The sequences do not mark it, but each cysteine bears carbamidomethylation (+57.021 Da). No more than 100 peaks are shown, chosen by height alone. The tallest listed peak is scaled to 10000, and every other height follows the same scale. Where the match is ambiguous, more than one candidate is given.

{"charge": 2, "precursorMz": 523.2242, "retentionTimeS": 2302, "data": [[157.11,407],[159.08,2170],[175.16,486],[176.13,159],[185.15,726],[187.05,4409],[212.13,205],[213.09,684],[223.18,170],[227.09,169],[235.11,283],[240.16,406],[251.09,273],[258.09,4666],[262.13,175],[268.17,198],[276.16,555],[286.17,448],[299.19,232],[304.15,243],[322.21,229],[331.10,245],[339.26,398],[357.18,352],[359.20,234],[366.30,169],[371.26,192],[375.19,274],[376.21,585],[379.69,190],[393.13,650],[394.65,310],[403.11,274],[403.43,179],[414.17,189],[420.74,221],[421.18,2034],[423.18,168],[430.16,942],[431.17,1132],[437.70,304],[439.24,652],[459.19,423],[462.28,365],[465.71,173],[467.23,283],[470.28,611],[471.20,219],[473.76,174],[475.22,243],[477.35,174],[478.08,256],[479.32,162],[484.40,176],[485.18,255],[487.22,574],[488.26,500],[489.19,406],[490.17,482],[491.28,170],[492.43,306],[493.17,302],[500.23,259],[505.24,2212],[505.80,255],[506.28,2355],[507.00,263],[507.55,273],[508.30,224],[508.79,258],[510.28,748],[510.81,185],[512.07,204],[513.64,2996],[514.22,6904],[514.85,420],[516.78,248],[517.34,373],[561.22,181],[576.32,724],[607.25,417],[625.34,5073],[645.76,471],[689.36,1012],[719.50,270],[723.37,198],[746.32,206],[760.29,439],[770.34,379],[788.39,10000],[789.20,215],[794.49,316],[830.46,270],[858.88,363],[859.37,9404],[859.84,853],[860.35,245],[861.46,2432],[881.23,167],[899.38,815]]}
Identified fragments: 159.08 [a_2]; 187.05 [b_2]; 240.16 [b_3-H2O]; 258.09 [b_3]; 276.16 [y_2]; 403.11 [b_4-H2O]; 421.18 [b_4]; 430.16 [y_7^2]; 439.24 [y_3]; 510.28 [y_4]; 514.22 [precursor-H2O^2]; 625.34 [y_5]; 788.39 [y_6]; 789.20 [y_6+i]; 859.37 [y_7]; 899.38 [b_8]
Peptide call: DAAYDAYEK
Match confidence: 0.99
Mods: none
Chemical formula: C46H64N10O18
Calculated mass: 1044.4400 Da
Precursor mass error: -5.9 ppm
Intensity explained: 57%
Protein: Glycolipid transfer protein domain-containing protein (AB1Y20_009221, A0AB34K0U5)
Residues: 131-139
Species: Prymnesium parvum
Precursor neutral mass: 1044.434 Da

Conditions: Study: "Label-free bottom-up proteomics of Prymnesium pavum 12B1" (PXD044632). organism=Prymnesium parvum. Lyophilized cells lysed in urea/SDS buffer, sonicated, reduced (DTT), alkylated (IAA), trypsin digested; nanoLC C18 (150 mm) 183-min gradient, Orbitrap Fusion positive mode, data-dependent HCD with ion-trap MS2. Conditions of this sample: strain: 12B1; material: lyophilized cell pellet; extract: tryptic peptides (urea/SDS lysate). Protease for the digest: trypsin. Run on Orbitrap Fusion, fragmented with CID. Fragment masses are of low resolution, good to about 0.5 m/z.